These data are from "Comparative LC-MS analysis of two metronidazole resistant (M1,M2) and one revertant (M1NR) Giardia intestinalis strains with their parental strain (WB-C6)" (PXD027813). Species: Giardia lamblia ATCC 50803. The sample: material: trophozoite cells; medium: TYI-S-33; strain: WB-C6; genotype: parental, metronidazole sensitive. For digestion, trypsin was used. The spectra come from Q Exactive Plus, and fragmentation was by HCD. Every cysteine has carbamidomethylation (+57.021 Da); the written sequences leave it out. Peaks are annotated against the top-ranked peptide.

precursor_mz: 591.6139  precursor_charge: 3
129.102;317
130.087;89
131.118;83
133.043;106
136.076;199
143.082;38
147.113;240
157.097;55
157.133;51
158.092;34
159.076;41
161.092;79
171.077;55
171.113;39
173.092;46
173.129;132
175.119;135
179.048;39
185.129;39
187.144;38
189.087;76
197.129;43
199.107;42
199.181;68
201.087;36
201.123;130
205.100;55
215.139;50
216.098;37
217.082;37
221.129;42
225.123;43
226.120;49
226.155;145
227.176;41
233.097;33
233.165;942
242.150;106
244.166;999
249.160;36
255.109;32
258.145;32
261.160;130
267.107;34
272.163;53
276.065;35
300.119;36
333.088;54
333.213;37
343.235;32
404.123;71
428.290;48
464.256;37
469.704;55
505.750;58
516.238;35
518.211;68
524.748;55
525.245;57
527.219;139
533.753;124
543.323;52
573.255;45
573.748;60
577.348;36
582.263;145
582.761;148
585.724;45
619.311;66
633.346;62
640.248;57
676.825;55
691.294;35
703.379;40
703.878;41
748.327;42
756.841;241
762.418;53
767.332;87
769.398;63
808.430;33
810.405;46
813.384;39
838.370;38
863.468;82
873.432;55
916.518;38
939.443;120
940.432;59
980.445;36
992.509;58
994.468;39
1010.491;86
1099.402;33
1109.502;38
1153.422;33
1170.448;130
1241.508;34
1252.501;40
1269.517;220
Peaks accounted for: 147.113 y1 | 244.166 y2 | 343.235 y3 | 272.163 y5^2 | 873.432 y8 | 1010.491 y9 | 505.750 y9^2 | 619.311 y12^2 | 676.825 y13^2 | 756.841 y14^2 | 813.384 y15^2 | 261.160 b2 | 129.102 y1-18 | 130.087 y1-17 | 226.155 y2-18 | 748.327 y14-17^2 | 518.211 b4-18 | 233.165 a2 | 333.088 internal CDG | 404.123 internal CDGA | 133.043 Imm-C(cam)
Possible identities:
- FICDGAVHNTDEAVPK, 99%
Elemental formula: C76H117N21O26S; Calculated monoisotopic mass: 1771.8199 Da; Intensity explained: 45%; Backbone bonds with an ion: 10 of 15; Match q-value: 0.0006; Protein match: Uncharacterized protein (GL50803_006330, A8BLW4); Protein's organism: Giardia intestinalis; Neutral mass: 1771.820 Da; Cleavage: one end was not made by the enzyme; Residues whose order the peaks leave open: G5-V7, N9-D11, E12-A13